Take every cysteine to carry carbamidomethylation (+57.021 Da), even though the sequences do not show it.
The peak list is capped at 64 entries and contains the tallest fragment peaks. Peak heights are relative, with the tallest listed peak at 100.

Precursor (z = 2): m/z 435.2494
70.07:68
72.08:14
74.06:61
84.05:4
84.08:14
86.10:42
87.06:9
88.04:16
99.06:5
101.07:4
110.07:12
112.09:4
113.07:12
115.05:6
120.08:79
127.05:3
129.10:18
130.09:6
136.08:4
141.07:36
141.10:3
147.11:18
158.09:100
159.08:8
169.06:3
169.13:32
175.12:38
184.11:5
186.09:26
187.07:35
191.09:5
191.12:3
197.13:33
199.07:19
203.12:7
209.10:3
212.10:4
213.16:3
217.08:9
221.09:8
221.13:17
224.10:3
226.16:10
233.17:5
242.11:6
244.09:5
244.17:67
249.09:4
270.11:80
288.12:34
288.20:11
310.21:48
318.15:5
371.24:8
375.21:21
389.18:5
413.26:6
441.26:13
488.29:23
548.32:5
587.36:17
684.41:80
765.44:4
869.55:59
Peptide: NAPVIMPK 99%
Modifications: none
Chemical formula: C39H68N10O10S
Calculated mass: 868.4841 Da
Precursor error: +0.2 ppm
Intensity explained: 45%
Bonds covered: 6 of 7
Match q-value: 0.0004
From protein: Cell division protein SepF (sepF2, A0ABY3Z9D7)
Residues: 101-108
Protein's organism: Streptomyces rimosus
Precursor neutral mass: 868.484 Da
Order taken from the database: N1-A2
Labelled peaks:
70.07:68 [imm P]
72.08:14 [imm V]
74.06:61 [unknown]
84.05:4 [unknown]
84.08:14 [imm K-NH3]
86.10:42 [imm L/I]
87.06:9 [a1]
88.04:16 [unknown]
99.06:5 [unknown]
101.07:4 [unknown]
110.07:12 [unknown]
112.09:4 [unknown]
113.07:12 [unknown]
115.05:6 [unknown]
120.08:79 [unknown]
127.05:3 [unknown]
129.10:18 [y1-H2O]
130.09:6 [y1-NH3]
136.08:4 [unknown]
141.07:36 [unknown]
141.10:3 [unknown]
147.11:18 [y1]
158.09:100 [a2]
159.08:8 [unknown]
169.06:3 [b2-NH3]
169.13:32 [unknown]
175.12:38 [unknown]
184.11:5 [unknown]
186.09:26 [b2]
187.07:35 [unknown]
191.09:5 [unknown]
191.12:3 [unknown]
197.13:33 [unknown]
199.07:19 [unknown]
203.12:7 [unknown]
209.10:3 [unknown]
212.10:4 [unknown]
213.16:3 [unknown]
217.08:9 [unknown]
221.09:8 [unknown]
221.13:17 [unknown]
224.10:3 [unknown]
226.16:10 [y2-H2O]
233.17:5 [unknown]
242.11:6 [unknown]
244.09:5 [unknown]
244.17:67 [y2]
249.09:4 [unknown]
270.11:80 [unknown]
288.12:34 [unknown]
288.20:11 [unknown]
310.21:48 [int. PVI]
318.15:5 [unknown]
371.24:8 [unknown]
375.21:21 [y3]
389.18:5 [unknown]
413.26:6 [unknown]
441.26:13 [int. PVIM]
488.29:23 [y4]
548.32:5 [unknown]
587.36:17 [y5]
684.41:80 [y6]
765.44:4 [unknown]
869.55:59 [unknown]

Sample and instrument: Sample: Streptomyces rimosus subsp. rimosus. Sample details: material: cells. The peptides come from proteins digested with trypsin. What were the spectra measured on? Q Exactive HF. Fragments with a clear isotope pattern were recalculated as singly charged ions.